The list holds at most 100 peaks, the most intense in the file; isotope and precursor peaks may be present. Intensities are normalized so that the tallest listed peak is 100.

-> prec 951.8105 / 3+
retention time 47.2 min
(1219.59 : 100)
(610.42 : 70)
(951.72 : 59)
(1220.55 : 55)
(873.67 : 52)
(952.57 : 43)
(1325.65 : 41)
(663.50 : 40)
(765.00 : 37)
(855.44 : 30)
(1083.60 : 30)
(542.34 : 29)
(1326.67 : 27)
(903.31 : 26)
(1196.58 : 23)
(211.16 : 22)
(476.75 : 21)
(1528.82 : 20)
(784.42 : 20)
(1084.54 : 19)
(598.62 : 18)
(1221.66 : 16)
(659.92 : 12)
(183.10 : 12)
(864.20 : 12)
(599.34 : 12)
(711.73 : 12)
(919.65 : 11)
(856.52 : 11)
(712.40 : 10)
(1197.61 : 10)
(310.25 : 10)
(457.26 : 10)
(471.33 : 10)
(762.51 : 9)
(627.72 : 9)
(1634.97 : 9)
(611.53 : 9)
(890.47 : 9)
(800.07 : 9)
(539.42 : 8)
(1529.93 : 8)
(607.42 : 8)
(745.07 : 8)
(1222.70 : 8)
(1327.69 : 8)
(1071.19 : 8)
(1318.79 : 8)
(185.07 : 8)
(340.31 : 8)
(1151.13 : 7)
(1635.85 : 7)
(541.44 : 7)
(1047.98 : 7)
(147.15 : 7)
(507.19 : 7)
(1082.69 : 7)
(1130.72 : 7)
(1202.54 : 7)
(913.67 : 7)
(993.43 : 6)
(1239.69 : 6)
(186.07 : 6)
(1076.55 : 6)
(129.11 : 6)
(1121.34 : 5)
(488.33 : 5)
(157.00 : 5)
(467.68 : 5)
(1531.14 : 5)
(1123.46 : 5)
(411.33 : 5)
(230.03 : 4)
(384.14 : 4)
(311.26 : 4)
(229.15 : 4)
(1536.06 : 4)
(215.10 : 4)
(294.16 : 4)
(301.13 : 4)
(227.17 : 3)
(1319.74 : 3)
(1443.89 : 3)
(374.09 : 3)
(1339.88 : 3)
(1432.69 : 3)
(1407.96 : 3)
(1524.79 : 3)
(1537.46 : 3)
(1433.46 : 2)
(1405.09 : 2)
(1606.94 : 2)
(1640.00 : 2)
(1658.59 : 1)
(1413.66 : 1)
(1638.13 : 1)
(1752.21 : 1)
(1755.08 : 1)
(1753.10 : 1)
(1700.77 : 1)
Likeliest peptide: LAARQEDAPMIEPLVPEETKQSSGEK - near certain, 99%
Modified residues: none | Precursor error: -4.5 ppm | Cleavages seen: 13 of 25 | Protein: Band 4.1-like protein 3 (Epb41l3, Q9WV92) | Residues: 605-630 | Taxon: Mus musculus
Ion assignments:
y(1) 147.15
y(5) 507.19
y(9) 993.43
y(11) 1219.59
y(11)++ 610.42
y(12) 1318.79
y(12)++ 659.92
y(14) 1528.82
y(14)++ 765.00
y(24)+++ 890.47
b(2) 185.07
b(7) 784.42
b(8) 855.44
b(9)++ 476.75
b(10) 1083.60
b(10)++ 542.34
b(11) 1196.58
b(11)++ 598.62
b(12) 1325.65
b(12)++ 663.50
b(13)++ 711.73
b(15) 1634.97
b(25)+++ 903.31
y(1)-H2O 129.11
y(11)-NH3 1202.54
b(8) isotope 856.52
b(10) isotope 1084.54
b(11) isotope 1197.61
y(11) isotope 1220.55
y(12) isotope 1319.74
b(12) isotope 1326.67
y(14) isotope 1529.93
b(15) isotope 1635.85

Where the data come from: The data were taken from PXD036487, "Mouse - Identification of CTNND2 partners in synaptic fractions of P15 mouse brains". The biological material was derived from Mus musculus. Digestion protease: trypsin. Fragmentation by HCD; spectra measured on Orbitrap Fusion. Fragment m/z values are accurate only to about 0.5.